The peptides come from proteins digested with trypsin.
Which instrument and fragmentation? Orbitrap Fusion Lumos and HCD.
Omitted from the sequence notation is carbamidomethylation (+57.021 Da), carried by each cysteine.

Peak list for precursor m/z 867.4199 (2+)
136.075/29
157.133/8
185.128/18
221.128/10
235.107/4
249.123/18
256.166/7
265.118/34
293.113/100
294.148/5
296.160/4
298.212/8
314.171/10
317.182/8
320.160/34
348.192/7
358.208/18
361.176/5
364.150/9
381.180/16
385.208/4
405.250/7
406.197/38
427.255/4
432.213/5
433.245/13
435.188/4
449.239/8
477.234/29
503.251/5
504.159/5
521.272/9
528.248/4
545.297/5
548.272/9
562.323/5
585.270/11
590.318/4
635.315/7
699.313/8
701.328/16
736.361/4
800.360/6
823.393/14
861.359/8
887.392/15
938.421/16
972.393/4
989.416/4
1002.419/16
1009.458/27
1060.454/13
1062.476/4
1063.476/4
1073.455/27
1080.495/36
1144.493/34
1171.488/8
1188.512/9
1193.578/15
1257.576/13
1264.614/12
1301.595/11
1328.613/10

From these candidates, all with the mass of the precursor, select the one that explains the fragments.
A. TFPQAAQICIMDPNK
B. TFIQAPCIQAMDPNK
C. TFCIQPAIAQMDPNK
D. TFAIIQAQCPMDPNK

D, sequence TFAIIQAQCPMDPNK. Series b and y, matched ions: 2 for A, 2 for B, 2 for C and 10 for D.

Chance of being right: 99%
Annotated peaks:
- 221.128: a2
- 249.123: b2
- 320.160: b3
- 358.208: y3
- 405.250: a4
- 433.245: b4
- 701.328: y6
- 861.359: y7
- 972.393: y8-NH3
- 989.416: y8
- 1060.454: y9
- 1171.488: y10-NH3
- 1188.512: y10
- 1301.595: y11